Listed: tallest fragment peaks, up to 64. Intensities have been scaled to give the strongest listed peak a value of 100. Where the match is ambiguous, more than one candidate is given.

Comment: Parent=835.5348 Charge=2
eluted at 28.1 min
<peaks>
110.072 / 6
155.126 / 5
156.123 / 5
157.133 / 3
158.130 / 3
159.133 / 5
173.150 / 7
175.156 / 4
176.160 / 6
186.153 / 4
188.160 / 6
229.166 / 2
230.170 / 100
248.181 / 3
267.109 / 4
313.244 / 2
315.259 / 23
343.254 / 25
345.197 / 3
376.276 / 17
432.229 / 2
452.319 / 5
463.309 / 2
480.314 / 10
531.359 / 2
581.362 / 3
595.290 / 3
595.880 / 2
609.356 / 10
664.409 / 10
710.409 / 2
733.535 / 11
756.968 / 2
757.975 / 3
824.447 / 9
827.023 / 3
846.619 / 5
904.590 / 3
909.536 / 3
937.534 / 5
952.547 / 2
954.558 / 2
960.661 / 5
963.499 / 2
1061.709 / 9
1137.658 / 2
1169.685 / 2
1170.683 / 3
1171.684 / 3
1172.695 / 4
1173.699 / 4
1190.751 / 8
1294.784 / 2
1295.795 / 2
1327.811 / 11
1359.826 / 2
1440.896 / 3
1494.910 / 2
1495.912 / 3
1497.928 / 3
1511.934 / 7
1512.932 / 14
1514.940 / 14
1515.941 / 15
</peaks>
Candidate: [TMT6plex]-IHETNLK[TMT6plex]K[TMT6plex] [99%]
Modified residues: a TMT 6/10/11-plex tag on the N-terminus, a TMT 6/10/11-plex tag on K7 and a TMT 6/10/11-plex tag on K8 | Precursor mass error: +3.3 ppm | Intensity explained: 64% | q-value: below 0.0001 | From protein: Aconitate hydratase, mitochondrial (Aco2, Q99KI0) | Residues: 694-701 | Protein's organism: Mus musculus | Stretches of unproven order: none
Peak annotations: tag ion at 230.170; b1 at 343.254; a1 at 315.259; y1 at 376.276; y7 at 1327.811; y2 at 733.535; y7²⁺ at 664.409; b2 at 480.314; b3 at 609.356; y5 at 1061.709; b5 at 824.447; y6 at 1190.751; imm(H) at 110.072; b6 at 937.534; y3 at 846.619; y4 at 960.661; a2 at 452.319; int. HE at 267.109; a3 at 581.362; a6 at 909.536; precursor-NH3²⁺ at 827.023; b4 at 710.409; b7 isotope at 1295.795; b7 at 1294.784; y6²⁺ at 595.880; y5²⁺ at 531.359

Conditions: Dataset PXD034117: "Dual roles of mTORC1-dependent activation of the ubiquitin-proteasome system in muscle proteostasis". The material is from Mus musculus. The sample: material: skeletal muscle. Proteins were digested with trypsin. The instrument was Q Exactive HF.